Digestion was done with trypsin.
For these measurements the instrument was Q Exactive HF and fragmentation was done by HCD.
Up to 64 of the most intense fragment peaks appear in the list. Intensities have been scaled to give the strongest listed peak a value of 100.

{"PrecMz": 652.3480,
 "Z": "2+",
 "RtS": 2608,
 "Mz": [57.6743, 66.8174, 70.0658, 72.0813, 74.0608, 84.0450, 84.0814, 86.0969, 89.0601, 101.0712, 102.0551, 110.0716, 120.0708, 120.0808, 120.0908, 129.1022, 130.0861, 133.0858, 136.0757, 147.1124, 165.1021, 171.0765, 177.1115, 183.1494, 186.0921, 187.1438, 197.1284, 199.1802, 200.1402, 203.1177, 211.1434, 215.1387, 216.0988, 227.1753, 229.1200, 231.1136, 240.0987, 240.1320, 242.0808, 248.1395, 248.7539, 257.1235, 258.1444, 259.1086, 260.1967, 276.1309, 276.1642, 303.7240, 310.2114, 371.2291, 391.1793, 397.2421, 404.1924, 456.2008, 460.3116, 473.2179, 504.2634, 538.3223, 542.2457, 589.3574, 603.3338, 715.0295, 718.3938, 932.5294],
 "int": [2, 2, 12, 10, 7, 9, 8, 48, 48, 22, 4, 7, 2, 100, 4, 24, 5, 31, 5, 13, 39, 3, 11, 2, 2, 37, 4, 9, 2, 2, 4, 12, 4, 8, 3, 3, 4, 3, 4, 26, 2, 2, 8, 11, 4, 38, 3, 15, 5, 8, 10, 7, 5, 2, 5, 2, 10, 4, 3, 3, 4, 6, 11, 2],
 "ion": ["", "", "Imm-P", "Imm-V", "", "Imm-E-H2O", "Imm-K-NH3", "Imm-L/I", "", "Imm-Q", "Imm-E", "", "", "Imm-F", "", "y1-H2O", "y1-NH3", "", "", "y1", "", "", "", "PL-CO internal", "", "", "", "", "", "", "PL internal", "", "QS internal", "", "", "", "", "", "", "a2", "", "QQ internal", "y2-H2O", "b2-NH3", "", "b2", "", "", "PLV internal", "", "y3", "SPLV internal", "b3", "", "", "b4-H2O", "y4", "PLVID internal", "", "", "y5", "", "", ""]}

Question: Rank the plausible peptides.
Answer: FQQSPLVIDEK
Est. probability: 99%

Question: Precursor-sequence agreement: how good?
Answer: Theory gives m/z 652.3483; the error is then -0.4 ppm.

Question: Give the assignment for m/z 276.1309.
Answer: m/z 276.1309 is due to b2, that is, the first 2 residues (FQ), charge 1+.

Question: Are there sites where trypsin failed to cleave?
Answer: It has none.

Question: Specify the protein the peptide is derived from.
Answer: Metal-binding protein (FTRO_0060230, A0A3F3H3W4), residues 11 to 21.